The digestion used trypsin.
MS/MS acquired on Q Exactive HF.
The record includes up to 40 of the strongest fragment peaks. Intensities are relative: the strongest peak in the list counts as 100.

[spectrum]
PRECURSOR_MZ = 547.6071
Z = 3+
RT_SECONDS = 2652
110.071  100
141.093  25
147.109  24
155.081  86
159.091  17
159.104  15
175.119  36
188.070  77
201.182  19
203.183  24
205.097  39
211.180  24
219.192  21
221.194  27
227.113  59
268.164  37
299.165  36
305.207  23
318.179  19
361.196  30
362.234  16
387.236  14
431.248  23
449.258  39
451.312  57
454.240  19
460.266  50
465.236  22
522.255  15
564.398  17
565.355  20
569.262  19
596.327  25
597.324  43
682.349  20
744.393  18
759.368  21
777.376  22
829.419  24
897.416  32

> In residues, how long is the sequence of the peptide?
11 residues in total.

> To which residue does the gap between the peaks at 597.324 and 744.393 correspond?
Gap of 147.069 observed, consistent with residue mass 147.068 for phenylalanine (F).

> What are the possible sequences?
* [+304.2054]-GSFADDFHVWR | 0.99

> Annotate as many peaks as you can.
Imm-H = 110.071, Imm-W = 159.091, y1 = 175.119, y4++ = 299.165, y2 = 361.196, b1 = 362.234, b2-H2O = 431.248, y3 = 460.266, b3 = 596.327, y4 = 597.324, y5 = 744.393, b6 = 897.416

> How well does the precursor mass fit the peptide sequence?
The computed m/z is 547.6089; the error is therefore -3.4 ppm.